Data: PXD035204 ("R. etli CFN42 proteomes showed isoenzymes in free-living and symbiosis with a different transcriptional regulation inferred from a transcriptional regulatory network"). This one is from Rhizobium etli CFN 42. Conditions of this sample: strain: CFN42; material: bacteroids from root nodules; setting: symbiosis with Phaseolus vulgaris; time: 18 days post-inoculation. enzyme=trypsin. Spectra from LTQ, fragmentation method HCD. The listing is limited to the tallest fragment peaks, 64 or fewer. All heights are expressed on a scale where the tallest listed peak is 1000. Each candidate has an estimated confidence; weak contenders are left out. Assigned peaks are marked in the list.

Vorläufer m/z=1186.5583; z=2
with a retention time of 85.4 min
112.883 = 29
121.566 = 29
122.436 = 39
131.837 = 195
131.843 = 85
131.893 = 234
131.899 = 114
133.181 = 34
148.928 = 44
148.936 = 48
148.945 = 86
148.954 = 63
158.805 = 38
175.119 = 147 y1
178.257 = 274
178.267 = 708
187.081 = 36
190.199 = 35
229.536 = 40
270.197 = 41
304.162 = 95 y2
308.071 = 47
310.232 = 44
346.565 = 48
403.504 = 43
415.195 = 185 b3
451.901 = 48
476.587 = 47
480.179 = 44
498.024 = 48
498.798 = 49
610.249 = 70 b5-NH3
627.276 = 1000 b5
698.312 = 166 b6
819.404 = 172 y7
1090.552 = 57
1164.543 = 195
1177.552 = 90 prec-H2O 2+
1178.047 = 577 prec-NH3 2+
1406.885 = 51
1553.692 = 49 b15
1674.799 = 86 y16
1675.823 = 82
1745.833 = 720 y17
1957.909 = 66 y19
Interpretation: REEPDAPPTGTTATEAAPFEER (highly likely, 90%)
PTMs: none
Elemental formula: C100H154N28O39
Theoretical neutral mass: 2371.0928 Da
Error: +3.9 ppm
Explained intensity: 53%
Bonds covered: 6 of 21
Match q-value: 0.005
From protein: histidine kinase (RHE_CH00720, Q2KCA0)
Position in protein: 666-687
Order not fixed by the main ion series: R1-E3, P4-D5, P7-E15, A16-E20